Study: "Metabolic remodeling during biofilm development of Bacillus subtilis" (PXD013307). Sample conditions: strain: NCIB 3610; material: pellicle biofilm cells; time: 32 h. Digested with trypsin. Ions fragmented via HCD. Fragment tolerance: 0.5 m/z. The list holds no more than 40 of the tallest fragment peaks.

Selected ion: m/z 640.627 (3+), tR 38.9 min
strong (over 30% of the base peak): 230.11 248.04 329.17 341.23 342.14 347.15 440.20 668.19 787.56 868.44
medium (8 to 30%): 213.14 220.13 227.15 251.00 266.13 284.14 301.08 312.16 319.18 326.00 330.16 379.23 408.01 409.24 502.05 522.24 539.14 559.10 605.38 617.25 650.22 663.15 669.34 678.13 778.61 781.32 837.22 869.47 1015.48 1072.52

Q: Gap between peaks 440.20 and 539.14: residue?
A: Gap of 98.94 observed, consistent with residue mass 99.07 for valine (V).

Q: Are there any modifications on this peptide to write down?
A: Yes. Present: carbamidomethylation on C1 and carbamidomethylation on C7.

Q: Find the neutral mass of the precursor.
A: 1918.859 Da. Working: subtract the proton mass 1.00728 from the m/z, then multiply by 3.

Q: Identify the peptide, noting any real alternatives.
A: {"C(+57.02)SVPEDC(+57.02)GFSIEVVGHK": 0.99}

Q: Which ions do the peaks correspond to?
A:
284.14: y2 +HK
341.23: y3 +G
440.20: y4 +V
539.14: y5 +V
668.19: y6 +E
868.44: y8 +SI
1015.48: y9 +F
1072.52: y10 +G
617.25: y11 2+ +C(+57.02)
787.56: y14 2+ +PED
837.22: y15 2+ +V
248.04: b2 +C(+57.02)S
347.15: b3 +V
266.13: y2-H2O
522.24: y5-NH3
650.22: y6-H2O
329.17: b3-H2O
319.18: a3
781.32: y7 or b14-H2O 2+
669.34: y6 13C
869.47: y8 13C